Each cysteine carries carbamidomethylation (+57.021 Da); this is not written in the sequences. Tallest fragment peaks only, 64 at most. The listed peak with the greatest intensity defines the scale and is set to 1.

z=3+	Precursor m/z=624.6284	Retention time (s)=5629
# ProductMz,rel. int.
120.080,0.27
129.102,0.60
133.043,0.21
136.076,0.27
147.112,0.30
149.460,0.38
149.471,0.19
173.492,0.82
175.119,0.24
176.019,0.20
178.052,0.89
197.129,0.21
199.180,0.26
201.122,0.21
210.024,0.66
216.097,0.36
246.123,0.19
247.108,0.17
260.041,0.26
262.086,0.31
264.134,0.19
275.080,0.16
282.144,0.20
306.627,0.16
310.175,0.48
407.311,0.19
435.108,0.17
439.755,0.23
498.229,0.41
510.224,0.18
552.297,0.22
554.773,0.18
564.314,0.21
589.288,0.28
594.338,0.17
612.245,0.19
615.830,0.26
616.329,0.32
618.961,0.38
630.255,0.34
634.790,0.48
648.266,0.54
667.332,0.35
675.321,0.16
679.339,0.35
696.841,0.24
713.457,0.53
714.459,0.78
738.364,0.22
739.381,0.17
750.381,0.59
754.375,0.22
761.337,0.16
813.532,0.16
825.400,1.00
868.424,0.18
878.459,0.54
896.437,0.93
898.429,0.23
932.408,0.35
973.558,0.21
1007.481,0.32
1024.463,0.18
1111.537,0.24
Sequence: TCSPTTLSQASADLEYK
Confidence: very strong, 99%
Elemental formula: C78H126N20O31S
Precursor error: +0.8 ppm
Matched intensity: 33%
From protein: E3 ubiquitin/ISG15 ligase TRIM25 (Trim25, Q61510)
Residues whose order the peaks leave open: T1-C2, S3-T6, S8-Q9, L14-E15
Peak labels: 129.10 -> y1-H2O | 133.04 -> immonium C(cam) | 136.08 -> immonium Y | 147.11 -> y1 | 262.09 -> b2 | 310.18 -> y2 | 552.30 -> y4 | 618.96 -> p-NH3(3+) | 630.26 -> b6-H2O | 648.27 -> b6 | 667.33 -> y5 | 738.36 -> y6 | 761.34 -> b7 | 825.40 -> y7 | 896.44 -> y8 | 1007.48 -> y9-NH3 | 1111.54 -> y10

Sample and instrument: Origin (species): Mus musculus. Cells lysed in 4% sodium deoxycholate, reduced with DTT, alkylated with iodoacetamide, trypsin digested overnight, SDC removed by TFA precipitation, desalted on Oasis HLB µElution plate; LC-MS/MS on Orbitrap Fusion Lumos. Enzymatic digestion was performed using trypsin. Fragmentation was carried out by HCD, with Orbitrap Fusion Lumos as the instrument.